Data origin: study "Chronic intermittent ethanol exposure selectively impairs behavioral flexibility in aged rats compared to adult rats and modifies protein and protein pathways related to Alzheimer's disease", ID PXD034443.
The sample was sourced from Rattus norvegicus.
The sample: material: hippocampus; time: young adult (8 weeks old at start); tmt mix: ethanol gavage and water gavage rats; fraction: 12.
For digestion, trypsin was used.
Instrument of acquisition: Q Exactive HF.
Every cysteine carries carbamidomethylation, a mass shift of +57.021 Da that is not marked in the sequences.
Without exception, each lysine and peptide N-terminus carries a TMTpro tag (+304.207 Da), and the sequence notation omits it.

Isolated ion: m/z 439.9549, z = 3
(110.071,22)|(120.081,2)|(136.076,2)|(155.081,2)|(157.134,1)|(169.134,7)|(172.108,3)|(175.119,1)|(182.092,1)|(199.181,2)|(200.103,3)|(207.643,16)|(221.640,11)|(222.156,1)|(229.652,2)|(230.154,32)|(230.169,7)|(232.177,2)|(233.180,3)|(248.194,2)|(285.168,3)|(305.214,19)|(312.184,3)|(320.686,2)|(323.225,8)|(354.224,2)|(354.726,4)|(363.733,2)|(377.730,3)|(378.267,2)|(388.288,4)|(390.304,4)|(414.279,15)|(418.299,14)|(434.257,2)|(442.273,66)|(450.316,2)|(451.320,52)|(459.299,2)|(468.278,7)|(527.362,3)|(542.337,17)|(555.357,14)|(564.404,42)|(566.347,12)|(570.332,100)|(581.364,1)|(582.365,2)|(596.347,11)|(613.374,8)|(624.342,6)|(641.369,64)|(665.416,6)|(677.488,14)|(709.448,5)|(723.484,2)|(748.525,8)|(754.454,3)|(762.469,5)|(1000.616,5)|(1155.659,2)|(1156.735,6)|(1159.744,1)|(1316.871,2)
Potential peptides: {"AGHALIK": 0.90}
Modifications: only the fixed ones; Calculated monoisotopic mass: 1316.8426 Da; Precursor mass error: +0.2 ppm; Matched intensity: 52%; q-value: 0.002; Source protein: Unconventional myosin-Ib (Myo1b, Q05096); Residues: 545-551; Organism: Rattus norvegicus
Labelled peaks: immonium H = 110.071 | intact tag = 305.214 | b(4)-H2O++ = 312.184 | b(5)++ = 377.730 | y(1) = 451.320 | a(3) = 542.337 | y(2) = 564.404 | b(3) = 570.332 | a(4) = 613.374 | b(4) = 641.369 | y(3) = 677.488 | y(4) = 748.525 | b(5) = 754.454